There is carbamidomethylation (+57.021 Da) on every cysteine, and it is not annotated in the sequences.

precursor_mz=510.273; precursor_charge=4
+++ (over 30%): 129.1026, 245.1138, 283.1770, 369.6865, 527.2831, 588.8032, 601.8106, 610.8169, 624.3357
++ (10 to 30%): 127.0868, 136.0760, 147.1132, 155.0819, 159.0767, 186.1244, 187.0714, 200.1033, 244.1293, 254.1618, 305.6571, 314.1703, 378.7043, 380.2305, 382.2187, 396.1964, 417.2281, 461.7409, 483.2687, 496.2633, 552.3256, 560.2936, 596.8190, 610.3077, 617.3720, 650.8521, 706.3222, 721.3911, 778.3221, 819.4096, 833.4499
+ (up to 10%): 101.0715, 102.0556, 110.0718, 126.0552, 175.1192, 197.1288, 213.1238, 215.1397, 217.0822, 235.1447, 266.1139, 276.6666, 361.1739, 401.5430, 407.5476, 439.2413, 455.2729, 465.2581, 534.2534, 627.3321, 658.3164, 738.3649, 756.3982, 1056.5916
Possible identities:
1. RPQGGNQPQRTPPPPGKPE, probability 99%
Modifications: none | Formula: C87H140N30O27 | Intensity explained: 55% | From protein: Basic salivary proline-rich protein 3 (PRB3, Q04118) | Protein positions: 40-58 | Species: Homo sapiens | Neutral mass: 2037.063 Da | Residues the ladder does not order: R1-P2, P8-R10, P15-K17, P18-E19
Explained peaks: 101.07 [imm(Q)], 102.06 [imm(E)], 127.09 [int PG-CO], 155.08 [int PG], 186.12 [int GK], 245.11 [y2], 254.16 [b2], 283.18 [int PGK], 305.66 [b6++], 361.17 [b7-NH3++], 369.69 [b7++], 380.23 [int PPGK], 382.22 [b3], 407.55 [b11+++], 439.24 [b4], 483.27 [int PQRT], 496.26 [b5], 527.28 [y5], 560.29 [b10++], 601.81 [b11-H2O++], 610.31 [b6], 610.82 [b11++], 624.34 [y6], 650.85 [y12++], 721.39 [y7], 738.36 [b7], 756.40 [b14++]

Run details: The material is from Homo sapiens. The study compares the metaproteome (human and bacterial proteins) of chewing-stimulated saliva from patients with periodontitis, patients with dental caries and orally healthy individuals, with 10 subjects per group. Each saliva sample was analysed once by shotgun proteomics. Conditions of this sample: material: stimulated saliva; extract: LysC and trypsin digest; method: nano-LC C18 reversed phase, Q Exactive HF, top12 DDA HCD. The spectra were recorded with HCD fragmentation.